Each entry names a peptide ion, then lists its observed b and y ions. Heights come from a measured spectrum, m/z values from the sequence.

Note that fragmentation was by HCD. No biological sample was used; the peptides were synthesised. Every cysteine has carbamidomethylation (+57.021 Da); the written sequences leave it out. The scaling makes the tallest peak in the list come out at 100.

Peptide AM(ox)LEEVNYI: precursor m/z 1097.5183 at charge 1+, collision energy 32
219.080/100.0 b2
295.165/11.6 y2
332.164/66.0 b3
461.206/38.0 b4
590.249/34.6 b5
689.317/13.3 b6
803.360/4.3 b7
966.424/5.0 b8

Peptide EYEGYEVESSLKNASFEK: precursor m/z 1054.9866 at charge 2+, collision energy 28
147.113/16.6 y1
276.155/23.5 y2
293.113/34.0 b2
422.156/12.7 b3
423.224/22.8 y3
479.177/27.2 b4
510.256/31.3 y4
581.293/19.1 y5
620.314/3.2 y11++
642.241/25.0 b5
669.849/3.3 y12++
695.336/45.9 y6
734.370/14.8 y13++
771.283/38.6 b6
815.902/21.2 y14++
823.431/36.8 y7
844.412/91.2 y15++
870.352/23.4 b7
908.934/79.4 y16++
936.515/18.0 y8
981.934/4.4 b17++
990.465/25.8 y17++
999.394/18.0 b8
1023.547/45.4 y9
1086.426/7.1 b9
1110.579/76.8 y10
1239.622/100.0 y11
1338.690/64.1 y12
1467.733/41.7 y13
1599.717/6.6 b14
1630.796/3.7 y14
1687.817/9.9 y15

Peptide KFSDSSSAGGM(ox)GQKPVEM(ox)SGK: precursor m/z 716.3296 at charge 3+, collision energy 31
147.113/6.4 y1
204.134/9.9 y2
276.171/21.8 b2
291.166/15.7 y3
446.234/14.5 y8++
478.230/26.4 b4
567.244/9.3 y5
669.313/12.3 y13++
704.832/12.8 y14++
763.365/87.8 y7
810.363/10.4 b8
835.380/16.9 y17++
891.460/14.8 y8
924.406/15.1 b10
936.409/100.0 y19++
1009.943/60.7 y20++
1256.521/10.3 b13

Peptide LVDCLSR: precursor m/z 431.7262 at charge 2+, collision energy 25
175.119/1.4 y1
213.160/14.4 b2
262.151/1.5 y2
325.650/1.6 y5++
375.184/6.2 y6++
375.235/3.1 y3
535.266/7.3 y4
601.301/0.7 b5
650.293/100.0 y5
749.361/15.4 y6

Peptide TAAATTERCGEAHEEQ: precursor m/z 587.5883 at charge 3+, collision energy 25
147.076/1.7 y1
173.092/27.5 b2
244.129/10.4 b3
276.119/0.7 y2
315.166/3.1 b4
405.162/0.8 y3
416.214/0.5 b5
542.221/1.4 y4
558.230/0.4 y9++
613.258/1.9 y5
622.752/1.7 y10++
673.276/7.8 y11++
678.802/0.5 b13++
723.799/25.4 y12++
743.323/0.8 b14++
759.318/31.2 y13++
794.836/100.0 y14++
799.322/0.6 y7
807.844/2.2 b15++
830.355/9.5 y15++
959.352/0.5 y8
1115.453/0.2 y9

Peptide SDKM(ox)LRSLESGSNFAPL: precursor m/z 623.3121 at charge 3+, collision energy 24
132.102/3.0 y1
229.155/100.0 y2
300.192/3.5 y3
582.290/0.6 b10++
610.801/0.7 b11++
654.317/1.5 b12++
711.338/15.8 b13++
747.382/2.2 b6
784.872/17.6 b14++
820.391/42.3 b15++
947.498/0.6 b8
1076.541/1.2 b9
1163.573/0.6 b10

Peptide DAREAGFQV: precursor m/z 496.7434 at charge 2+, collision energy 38
118.086/19.9 y1
187.071/2.2 b2
246.145/2.3 y2
272.130/1.8 b5++
343.172/7.0 b3
472.215/6.2 b4
543.252/9.3 b5
600.274/100.0 b6
747.342/34.0 b7
875.401/10.7 b8